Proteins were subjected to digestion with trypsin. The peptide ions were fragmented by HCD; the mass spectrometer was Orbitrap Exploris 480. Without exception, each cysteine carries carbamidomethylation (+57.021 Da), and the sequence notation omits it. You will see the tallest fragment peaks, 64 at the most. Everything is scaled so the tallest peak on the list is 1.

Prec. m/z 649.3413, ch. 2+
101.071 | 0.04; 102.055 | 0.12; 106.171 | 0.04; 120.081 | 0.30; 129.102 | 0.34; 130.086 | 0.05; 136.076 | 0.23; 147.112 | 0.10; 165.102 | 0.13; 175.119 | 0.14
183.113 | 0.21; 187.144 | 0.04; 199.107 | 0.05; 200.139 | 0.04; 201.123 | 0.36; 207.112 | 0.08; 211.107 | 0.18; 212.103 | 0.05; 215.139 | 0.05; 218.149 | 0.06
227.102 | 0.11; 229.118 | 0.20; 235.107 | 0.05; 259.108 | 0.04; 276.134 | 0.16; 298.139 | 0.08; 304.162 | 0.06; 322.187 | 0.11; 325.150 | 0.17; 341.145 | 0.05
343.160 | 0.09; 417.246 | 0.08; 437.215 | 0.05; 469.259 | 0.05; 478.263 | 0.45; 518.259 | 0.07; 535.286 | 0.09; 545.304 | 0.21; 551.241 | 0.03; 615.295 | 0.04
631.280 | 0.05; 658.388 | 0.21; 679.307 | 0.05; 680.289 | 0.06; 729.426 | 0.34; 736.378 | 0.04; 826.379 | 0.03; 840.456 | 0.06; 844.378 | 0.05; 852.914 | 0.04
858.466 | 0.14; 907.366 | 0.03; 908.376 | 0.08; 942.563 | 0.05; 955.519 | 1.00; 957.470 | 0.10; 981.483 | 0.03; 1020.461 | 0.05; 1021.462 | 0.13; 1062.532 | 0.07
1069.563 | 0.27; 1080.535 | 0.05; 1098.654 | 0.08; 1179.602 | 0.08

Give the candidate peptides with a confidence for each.
* EVNPEAIQLER (confident, 99%)

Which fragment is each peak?
imm Q at 101.071, a1 at 102.055, y1 at 175.119, internal PE-CO at 199.107, a2 at 201.123, b2-H2O at 211.107, internal NP at 212.103, internal PE at 227.102, b2 at 229.118, internal PEA at 298.139, y2 at 304.162, b3-H2O at 325.150, internal NPE at 341.145, b3 at 343.160, y3 at 417.246, y8-H2O++ at 469.259, y8++ at 478.263, y9++ at 535.286, y4 at 545.304, b5-H2O at 551.241, y5 at 658.388, y6 at 729.426, y7-H2O at 840.456, y7 at 858.466, y8 at 955.519, y9 at 1069.563

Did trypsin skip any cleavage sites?
No missed sites.

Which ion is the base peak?
The peak at m/z 955.519 comes from y8, that is, the last 8 residues (PEAIQLER), charge 1+.